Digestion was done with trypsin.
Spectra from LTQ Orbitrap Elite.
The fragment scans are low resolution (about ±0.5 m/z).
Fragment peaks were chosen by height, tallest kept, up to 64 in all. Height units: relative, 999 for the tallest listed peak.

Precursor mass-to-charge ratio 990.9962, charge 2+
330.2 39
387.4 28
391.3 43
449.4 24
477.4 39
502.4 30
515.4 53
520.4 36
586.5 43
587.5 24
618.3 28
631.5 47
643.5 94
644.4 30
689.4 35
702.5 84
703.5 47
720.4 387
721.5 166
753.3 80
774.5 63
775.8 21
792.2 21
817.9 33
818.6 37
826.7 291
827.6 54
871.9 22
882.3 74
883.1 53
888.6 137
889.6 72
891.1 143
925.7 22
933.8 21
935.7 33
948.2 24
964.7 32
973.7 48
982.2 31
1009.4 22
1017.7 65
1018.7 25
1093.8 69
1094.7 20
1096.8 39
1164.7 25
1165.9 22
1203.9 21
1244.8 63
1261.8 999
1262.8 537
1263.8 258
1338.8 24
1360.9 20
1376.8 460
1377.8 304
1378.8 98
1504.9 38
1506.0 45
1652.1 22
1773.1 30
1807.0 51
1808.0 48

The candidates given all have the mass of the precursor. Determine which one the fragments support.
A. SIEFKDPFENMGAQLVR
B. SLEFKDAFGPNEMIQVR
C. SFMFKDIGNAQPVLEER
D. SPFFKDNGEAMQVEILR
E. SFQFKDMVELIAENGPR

Answer: A (SIEFKDPFENMGAQLVR). Ion types: b and y; matched: 23 for A, 15 for B, 3 for C, 3 for D and 5 for E.

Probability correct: 99%
Ion assignments:
330.2,b3+
387.4,y3+
449.4,a4+
477.4,b4+
515.4,y4+
586.5,y5+
631.5,y11++
643.5,y6+
644.4,y6+ iso1
702.5,b6-H2O+
720.4,b6+
721.5,b6+ iso1
753.3,y13++
774.5,y7+
826.7,y14++
888.6,y8+
889.6,y8+ iso1
891.1,y15++
982.2,p-H2O++
1017.7,y9+
1018.7,y9+ iso1
1164.7,y10+
1165.9,y10+ iso1
1244.8,y11-NH3+
1261.8,y11+
1262.8,y11+ iso1
1338.8,b11+
1376.8,y12+
1377.8,y12+ iso1
1504.9,y13+
1807.0,b16+
1808.0,b16+ iso1